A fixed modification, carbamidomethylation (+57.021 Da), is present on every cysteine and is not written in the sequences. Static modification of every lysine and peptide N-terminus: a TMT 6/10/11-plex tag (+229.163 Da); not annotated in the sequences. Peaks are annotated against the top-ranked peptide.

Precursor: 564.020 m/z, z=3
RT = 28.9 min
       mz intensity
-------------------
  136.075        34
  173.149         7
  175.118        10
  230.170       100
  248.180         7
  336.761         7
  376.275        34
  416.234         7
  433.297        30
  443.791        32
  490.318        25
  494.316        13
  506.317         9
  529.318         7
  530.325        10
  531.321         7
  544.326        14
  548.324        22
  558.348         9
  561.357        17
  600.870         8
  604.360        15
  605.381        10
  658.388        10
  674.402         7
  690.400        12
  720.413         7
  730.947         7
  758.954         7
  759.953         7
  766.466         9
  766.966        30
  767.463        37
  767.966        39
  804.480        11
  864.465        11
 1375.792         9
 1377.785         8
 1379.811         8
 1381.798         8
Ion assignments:
y1 +K 376.275
y2 +N 490.318
y5 +SNI 804.480
y8++ +KEG 674.402
b4++ 443.791
b6++ +SN 544.326
b7++ +I 600.870
precursor-NH3+++ 558.348
intact tag 230.170
Candidate: LKEGSNINK
ID confidence: very high
Close rivals: none
Modified residues: only the fixed ones; Chemical formula: C66[13C]12H135N16[15N]3O21; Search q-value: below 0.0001; Order not shown by the fragments: K2-G4, S5-N6

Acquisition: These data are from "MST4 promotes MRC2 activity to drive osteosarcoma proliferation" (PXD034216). Sampled organism(s): Homo sapiens. Conditions of this sample: strain: SaOS-2; material: osteosarcoma cells; tmt mix: MST4 overexpression and empty vector control, three replicates each. Digested with trypsin. MS/MS on Orbitrap Fusion, fragmentation by HCD.